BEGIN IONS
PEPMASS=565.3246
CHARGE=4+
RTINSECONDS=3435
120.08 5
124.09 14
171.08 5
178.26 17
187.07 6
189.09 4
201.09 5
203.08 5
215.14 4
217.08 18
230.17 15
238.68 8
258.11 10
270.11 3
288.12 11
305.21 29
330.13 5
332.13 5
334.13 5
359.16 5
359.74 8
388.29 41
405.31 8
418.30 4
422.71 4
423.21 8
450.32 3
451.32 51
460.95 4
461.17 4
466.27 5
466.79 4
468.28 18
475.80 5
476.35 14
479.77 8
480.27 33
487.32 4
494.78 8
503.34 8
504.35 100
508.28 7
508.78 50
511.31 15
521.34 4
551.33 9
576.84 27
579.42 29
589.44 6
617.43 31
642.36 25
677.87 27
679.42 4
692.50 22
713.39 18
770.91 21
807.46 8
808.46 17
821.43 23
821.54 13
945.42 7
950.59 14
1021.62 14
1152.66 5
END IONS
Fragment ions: -
Candidates, best first: none found

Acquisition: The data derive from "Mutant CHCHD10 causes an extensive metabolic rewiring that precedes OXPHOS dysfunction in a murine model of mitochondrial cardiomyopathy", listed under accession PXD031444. The origin of the sample is Mus musculus. The sample: material: heart. Proteins were digested with trypsin. Precursors were fragmented using HCD; instrument: Orbitrap Fusion Lumos.